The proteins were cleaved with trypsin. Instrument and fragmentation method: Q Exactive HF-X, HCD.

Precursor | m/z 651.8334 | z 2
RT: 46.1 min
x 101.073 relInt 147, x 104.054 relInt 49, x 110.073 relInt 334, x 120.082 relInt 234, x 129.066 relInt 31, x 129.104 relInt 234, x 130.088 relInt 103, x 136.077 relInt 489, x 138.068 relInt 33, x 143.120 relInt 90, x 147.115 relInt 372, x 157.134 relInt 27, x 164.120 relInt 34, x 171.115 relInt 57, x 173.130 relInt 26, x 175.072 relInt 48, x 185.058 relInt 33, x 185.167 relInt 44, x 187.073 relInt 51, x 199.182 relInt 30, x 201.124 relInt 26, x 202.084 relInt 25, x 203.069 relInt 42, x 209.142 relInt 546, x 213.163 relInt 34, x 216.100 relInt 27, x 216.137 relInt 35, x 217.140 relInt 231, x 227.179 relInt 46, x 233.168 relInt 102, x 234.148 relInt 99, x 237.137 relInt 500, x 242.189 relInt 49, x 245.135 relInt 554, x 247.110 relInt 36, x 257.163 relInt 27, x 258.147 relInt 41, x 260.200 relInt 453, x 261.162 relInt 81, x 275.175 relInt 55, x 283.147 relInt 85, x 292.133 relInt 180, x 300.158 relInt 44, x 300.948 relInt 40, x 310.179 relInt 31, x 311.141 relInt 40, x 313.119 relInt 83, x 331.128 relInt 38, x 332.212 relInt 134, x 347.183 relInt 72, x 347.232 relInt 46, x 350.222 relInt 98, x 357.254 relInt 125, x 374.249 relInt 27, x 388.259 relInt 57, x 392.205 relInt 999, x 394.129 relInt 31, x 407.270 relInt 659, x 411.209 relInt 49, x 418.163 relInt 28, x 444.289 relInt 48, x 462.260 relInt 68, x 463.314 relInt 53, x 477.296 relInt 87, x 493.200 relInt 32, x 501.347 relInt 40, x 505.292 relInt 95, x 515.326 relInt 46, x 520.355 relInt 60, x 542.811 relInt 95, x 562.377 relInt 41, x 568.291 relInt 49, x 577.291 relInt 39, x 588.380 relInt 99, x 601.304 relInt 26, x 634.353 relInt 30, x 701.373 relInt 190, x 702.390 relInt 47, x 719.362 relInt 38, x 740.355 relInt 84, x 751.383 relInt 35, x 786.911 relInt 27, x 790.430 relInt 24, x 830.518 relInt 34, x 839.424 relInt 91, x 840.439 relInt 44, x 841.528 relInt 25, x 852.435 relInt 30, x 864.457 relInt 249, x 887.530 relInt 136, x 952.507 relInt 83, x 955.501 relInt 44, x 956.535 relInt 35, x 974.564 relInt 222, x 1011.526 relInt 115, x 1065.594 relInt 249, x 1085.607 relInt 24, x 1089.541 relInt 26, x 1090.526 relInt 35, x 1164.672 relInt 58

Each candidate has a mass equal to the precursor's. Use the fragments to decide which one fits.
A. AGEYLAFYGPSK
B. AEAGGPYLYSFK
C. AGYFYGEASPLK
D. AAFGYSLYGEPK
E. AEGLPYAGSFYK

C
Per candidate, the matched b and y ions number 3 for A, 1 for B, 9 for C, 1 for D and 3 for E.

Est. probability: 0.99
Assignments: Imm-Y = 136.077, y2 = 260.200, y1 = 147.115, y8 = 864.457, y1-H2O = 129.104, Imm-F = 120.082, b3 = 292.133, a2 = 101.073, y3 = 357.254, y9 = 1011.526, y1-NH3 = 130.088, y2-H2O = 242.189, y4 = 444.289, y5 = 515.326, b2 = 129.066
Apparently also in the isolation window: HVLIVYDDLSK, 2+, precursor 651.37. Ions: y2 = 234.148, b2 = 237.137, y3 = 347.232, b3 = 350.222, y4 = 462.260, b5 = 562.377, y5 = 577.291, y6 = 740.355, y7 = 839.424, y8 = 952.507, b8 = 955.501, y9 = 1065.594, y10 = 1164.672